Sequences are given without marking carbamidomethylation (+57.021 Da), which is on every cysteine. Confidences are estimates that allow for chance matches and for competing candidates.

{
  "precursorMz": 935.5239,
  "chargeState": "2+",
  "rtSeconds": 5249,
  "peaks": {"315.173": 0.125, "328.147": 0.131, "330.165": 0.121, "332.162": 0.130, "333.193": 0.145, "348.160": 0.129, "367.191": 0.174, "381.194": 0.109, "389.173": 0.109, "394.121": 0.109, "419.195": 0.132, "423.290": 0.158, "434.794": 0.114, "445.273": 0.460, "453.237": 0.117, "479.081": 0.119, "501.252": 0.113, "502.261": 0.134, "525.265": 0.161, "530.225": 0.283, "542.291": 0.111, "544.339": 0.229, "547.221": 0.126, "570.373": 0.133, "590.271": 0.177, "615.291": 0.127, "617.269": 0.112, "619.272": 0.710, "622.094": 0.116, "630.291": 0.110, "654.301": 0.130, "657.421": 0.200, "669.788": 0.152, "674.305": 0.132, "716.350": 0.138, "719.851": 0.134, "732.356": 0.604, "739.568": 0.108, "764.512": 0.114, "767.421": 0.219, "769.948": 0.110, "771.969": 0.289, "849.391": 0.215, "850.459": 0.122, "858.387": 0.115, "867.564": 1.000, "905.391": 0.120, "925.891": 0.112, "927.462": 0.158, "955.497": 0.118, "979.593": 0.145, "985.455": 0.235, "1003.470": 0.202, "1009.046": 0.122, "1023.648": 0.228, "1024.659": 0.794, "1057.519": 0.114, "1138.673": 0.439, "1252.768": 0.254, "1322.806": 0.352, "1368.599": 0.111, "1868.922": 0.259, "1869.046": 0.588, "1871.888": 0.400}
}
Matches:
1. MVTSEALDGVPILVLANK - secure, 99%
Precursor error: +2.7 ppm
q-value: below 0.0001
Protein: ADP-ribosylation factor-related protein 1 (ARFRP1, Q32LJ2)
Residues: 118-135
Precursor neutral mass: 1869.033 Da
Peak labels: y4 (445.273); y5 +V (544.339); y6 +L (657.421); y8 +PI (867.564); y10 +GV (1023.648); y11 +D (1138.673); y13 +AL (1322.806); y15(2+) +SE (769.948); b3 +MVT (332.162); b4 +S (419.195); b6 +EA (619.272); b7 +L (732.356); b10 +DGV (1003.470); b5-H2O (530.225); b10-H2O (985.455)

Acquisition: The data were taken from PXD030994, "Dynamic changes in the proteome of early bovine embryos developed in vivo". In terms of species, the sample is from Bos taurus. Cleavage enzyme: trypsin. Instrument used: timsTOF Pro.